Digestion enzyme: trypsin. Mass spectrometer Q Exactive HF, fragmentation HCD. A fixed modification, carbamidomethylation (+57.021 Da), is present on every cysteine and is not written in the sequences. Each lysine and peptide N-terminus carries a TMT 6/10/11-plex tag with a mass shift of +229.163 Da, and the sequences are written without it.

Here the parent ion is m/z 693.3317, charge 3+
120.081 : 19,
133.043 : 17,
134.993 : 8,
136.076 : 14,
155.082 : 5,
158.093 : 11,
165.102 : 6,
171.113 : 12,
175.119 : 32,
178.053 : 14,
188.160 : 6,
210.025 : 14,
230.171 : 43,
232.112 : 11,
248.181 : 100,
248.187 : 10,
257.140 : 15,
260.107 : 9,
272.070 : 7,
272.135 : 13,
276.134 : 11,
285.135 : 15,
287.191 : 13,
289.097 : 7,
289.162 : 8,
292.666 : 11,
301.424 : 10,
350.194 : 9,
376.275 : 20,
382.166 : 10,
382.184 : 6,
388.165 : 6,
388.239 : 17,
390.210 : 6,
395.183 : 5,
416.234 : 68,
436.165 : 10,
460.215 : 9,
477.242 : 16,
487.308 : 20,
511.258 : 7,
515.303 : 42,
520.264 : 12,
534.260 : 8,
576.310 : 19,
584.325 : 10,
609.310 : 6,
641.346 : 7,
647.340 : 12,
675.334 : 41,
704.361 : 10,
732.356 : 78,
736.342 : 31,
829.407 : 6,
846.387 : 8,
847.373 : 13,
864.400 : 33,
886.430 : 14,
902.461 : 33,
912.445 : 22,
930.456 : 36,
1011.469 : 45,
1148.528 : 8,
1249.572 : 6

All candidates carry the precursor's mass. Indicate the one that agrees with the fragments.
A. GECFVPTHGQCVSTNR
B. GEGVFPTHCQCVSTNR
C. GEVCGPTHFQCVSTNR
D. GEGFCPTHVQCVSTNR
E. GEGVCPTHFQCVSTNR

GEVCGPTHFQCVSTNR, option C. The b and y ions that match come to 9 for A, 9 for B, 18 for C, 9 for D and 16 for E.

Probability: 99%
Peaks accounted for: 732.356: b5 | 416.234: b2 | 1011.469: y8 | 230.171: intact tag | 515.303: b3 | 675.334: b4 | 930.456: b7 | 864.400: y7 | 902.461: a7 | 175.119: y1 | 736.342: y6 | 912.445: b7-H2O | 487.308: a3 | 120.081: imm F | 576.310: y5 | 133.043: imm C(cam) | 388.239: a2 | 477.242: y4 | 285.135: internal HF | 257.140: internal HF-CO | 847.373: y7-NH3 | 272.135: y2-NH3 | 287.191: b1 | 647.340: a4 | 158.093: y1-NH3 | 232.112: internal VC-CO | 276.134: internal FQ | 704.361: a5 | 436.165: internal FQC | 460.215: y4-NH3 | 260.107: internal VC | 1148.528: y9 | 846.387: y7-H2O | 289.162: y2 | 534.260: b8++ | 289.097: internal QC | 829.407: b6 | 388.165: internal QCV | 1249.572: y10 | 390.210: y3 | 155.082: internal GP